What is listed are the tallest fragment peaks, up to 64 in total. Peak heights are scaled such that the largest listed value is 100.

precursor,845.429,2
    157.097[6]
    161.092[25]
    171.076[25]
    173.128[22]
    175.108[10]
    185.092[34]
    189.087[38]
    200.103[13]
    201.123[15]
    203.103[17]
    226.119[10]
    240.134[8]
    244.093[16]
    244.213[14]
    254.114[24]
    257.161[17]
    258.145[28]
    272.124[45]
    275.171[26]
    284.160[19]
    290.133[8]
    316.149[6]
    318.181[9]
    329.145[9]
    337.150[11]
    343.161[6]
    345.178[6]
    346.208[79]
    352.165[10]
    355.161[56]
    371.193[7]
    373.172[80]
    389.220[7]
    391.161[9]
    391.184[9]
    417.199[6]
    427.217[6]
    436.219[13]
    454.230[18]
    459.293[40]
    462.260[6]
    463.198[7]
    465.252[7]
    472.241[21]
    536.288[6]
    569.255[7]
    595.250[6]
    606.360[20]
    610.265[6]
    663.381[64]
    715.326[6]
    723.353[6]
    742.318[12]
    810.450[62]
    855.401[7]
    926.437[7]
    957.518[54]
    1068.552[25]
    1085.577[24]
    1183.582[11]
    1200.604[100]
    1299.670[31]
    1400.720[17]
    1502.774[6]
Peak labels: 275.171 y2, 346.208 y3, 459.293 y4, 606.360 y5, 663.381 y6, 810.450 y7, 957.518 y8, 1085.577 y9, 1200.604 y10, 1299.670 y11, 1400.720 y12, 189.087 b2, 290.133 b3, 391.184 b4, 257.161 y2-H2O, 258.145 y2-NH3, 1068.552 y9-NH3, 1183.582 y10-NH3, 171.076 b2-H2O, 272.124 b3-H2O, 373.172 b4-H2O, 472.241 b5-H2O, 715.326 b7-H2O, 161.092 a2, 173.128 internal TV-CO, 175.108 internal TT-CO, 185.092 internal TT-H2O, 200.103 internal AQ, 201.123 internal TV, 203.103 internal TT, 244.093 internal DQ, 316.149 internal TVD, 318.181 internal GFI, 343.161 internal VDQ, 352.165 internal FFG, 389.220 internal GFIA, 391.161 internal DQF, 417.199 internal TTVD, 465.252 internal FGFI
Top candidate: TSTTVDQFFGFIAQK - 0.99
Elemental formula: C78H116N18O24; Neutral mass: 1688.843 Da; Residues the ladder does not order: T1-S2, Q14-K15

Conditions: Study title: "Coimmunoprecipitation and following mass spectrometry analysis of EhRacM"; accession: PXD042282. Origin (species): Entamoeba histolytica HM-1:IMSS. Sample details: strain: HM-1:IMSS; material: trophozoites; genotype: empty vector (pEhEx-HA mock); treatment: DSP crosslinking; medium: BIS medium; extract: anti-HA co-immunoprecipitation eluate. Proteins were proteolysed with trypsin. MS used: Orbitrap Fusion Lumos.